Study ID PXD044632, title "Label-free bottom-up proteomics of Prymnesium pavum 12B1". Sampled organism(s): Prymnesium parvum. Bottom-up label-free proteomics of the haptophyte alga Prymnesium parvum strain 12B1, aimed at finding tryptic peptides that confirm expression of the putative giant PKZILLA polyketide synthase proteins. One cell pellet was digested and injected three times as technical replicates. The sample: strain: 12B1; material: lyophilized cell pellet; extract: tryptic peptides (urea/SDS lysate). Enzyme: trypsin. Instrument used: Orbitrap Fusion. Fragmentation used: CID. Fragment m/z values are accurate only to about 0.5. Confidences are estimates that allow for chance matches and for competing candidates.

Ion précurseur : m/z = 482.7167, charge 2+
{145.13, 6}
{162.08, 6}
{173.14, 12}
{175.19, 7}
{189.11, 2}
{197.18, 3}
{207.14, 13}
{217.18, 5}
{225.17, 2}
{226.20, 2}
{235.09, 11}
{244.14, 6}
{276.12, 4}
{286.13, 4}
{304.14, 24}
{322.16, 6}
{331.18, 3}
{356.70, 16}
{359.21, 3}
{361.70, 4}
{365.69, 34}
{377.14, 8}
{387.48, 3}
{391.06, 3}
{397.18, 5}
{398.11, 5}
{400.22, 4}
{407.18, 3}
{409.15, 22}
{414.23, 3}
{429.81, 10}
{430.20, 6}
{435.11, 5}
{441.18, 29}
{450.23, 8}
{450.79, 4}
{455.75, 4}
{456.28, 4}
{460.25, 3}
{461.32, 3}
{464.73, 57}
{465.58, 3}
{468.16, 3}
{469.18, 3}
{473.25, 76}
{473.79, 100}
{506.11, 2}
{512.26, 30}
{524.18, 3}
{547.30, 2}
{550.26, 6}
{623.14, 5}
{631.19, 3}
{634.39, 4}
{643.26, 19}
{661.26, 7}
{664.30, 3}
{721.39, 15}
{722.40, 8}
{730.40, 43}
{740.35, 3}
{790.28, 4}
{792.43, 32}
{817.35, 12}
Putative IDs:
- FSSMAHER: 0.99
Formula: C40H61N13O13S
Calculated monoisotopic mass: 963.4233 Da
Precursor error: -4.6 ppm
Intensity explained: 53%
Backbone bonds with an ion: 7 of 7
Protein: asparagine synthase (glutamine-hydrolyzing) (AB1Y20_021799, A0AB34JMG7)
Location: 87-94
Organism: Prymnesium parvum
Neutral mass: 963.419 Da
Residues whose order the peaks leave open: none
Annotation: precursor-H2O++ at 473.79 | y(6) at 730.40 | y(6)++ at 365.69 | y(4) at 512.26 | y(3) at 441.18 | y(2) or b(3)-H2O at 304.14 | y(7)++ at 409.15 | y(5) at 643.26 | y(6)-H2O++ at 356.70 | a(2) at 207.14 | y(7) at 817.35 | b(2) at 235.09 | y(1) at 175.19 | b(6) at 661.26 | b(3) at 322.16 | b(2)-H2O at 217.18 | b(4)-H2O at 435.11 | b(7) at 790.28 | y(2)-H2O at 286.13 | b(5) at 524.18 | b(5)-H2O at 506.11